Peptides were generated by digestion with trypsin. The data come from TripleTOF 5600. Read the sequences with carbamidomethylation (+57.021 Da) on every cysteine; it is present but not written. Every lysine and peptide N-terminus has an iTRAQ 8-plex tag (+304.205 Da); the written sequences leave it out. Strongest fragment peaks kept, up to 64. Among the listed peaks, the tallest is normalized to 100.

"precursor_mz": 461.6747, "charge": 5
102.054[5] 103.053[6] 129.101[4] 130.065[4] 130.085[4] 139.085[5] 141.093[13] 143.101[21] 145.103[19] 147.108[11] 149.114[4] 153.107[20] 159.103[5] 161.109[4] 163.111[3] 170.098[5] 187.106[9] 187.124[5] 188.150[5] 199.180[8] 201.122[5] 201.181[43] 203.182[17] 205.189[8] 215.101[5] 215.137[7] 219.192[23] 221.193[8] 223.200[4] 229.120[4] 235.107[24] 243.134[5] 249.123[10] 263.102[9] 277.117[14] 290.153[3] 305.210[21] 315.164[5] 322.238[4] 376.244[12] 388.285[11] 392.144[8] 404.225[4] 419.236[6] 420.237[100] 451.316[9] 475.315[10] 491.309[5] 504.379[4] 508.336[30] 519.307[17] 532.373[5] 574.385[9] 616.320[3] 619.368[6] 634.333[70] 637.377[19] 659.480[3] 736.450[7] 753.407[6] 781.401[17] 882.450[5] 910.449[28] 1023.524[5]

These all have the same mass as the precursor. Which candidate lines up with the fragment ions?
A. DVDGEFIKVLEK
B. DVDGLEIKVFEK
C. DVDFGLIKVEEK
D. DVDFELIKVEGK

Selected: D, DVDFELIKVEGK. The counts of b and y ions that match are 4 for A, 4 for B, 5 for C and 10 for D.

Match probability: 99%
Fragment annotation:
y1	451.316
y2	508.336
y3	637.377
y4	736.450
b1	420.237
b2	519.307
b3	634.333
b4	781.401
b5	910.449
b6	1023.524
y3-H2O	619.368
b3-H2O	616.320
a2	491.309
a4	753.407
a5	882.450
internal-VD-CO	187.106
internal-VD	215.101
internal-EL-CO	215.137
internal-DF-CO	235.107
internal-EL	243.134
internal-FE-CO	249.123
internal-DF	263.102
internal-FE	277.117
internal-DFE	392.144
internal-KV-CO	504.379
internal-KV	532.373
imm E	102.054
tag ion	305.210